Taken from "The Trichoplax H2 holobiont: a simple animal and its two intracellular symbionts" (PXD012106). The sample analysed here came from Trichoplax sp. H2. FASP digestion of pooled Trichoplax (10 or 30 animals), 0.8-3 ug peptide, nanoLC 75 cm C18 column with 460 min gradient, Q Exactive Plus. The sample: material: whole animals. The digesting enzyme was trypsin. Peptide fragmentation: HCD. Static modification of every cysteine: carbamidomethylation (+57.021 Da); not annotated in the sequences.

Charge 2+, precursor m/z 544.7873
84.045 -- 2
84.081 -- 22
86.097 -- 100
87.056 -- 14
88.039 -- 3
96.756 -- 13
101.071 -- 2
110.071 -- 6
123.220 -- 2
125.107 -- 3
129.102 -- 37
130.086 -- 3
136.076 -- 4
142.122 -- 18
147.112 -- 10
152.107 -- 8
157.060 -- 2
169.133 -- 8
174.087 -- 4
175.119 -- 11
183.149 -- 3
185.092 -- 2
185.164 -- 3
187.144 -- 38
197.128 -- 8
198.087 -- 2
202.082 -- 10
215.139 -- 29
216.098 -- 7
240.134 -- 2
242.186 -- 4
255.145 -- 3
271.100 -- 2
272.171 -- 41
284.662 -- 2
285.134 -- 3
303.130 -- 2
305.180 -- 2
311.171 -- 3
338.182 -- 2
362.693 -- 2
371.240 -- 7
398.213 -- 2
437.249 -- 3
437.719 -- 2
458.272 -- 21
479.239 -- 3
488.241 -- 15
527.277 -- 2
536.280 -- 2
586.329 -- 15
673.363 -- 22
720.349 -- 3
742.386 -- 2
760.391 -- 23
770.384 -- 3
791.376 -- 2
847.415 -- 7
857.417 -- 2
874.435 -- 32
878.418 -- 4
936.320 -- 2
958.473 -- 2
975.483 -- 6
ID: LTNSSQSVPR (confidence 99%)
Calculated mass: 1087.5622 Da
Precursor error: -2.0 ppm
Share of listed intensity explained: 69%
Bonds covered: 9 of 9
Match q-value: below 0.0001
Peaks accounted for: 84.045 imm(Q-NH3); 86.097 imm(L/I); 87.056 imm(N); 101.071 imm(Q); 174.087 int NS-CO; 175.119 y1; 187.144 a2; 197.128 b2-H2O; 198.087 int TN-H2O; 202.082 int NS; 215.139 b2; 216.098 int TN; 255.145 y2-NH3; 272.171 y2; 284.662 y5-H2O 2+; 303.130 int TNS; 311.171 b3-H2O; 371.240 y3; 437.719 y8 2+; 458.272 y4; 479.239 y9-H2O 2+; 488.241 y9 2+; 586.329 y5; 673.363 y6; 742.386 y7-H2O; 760.391 y7; 857.417 y8-NH3; 874.435 y8; 975.483 y9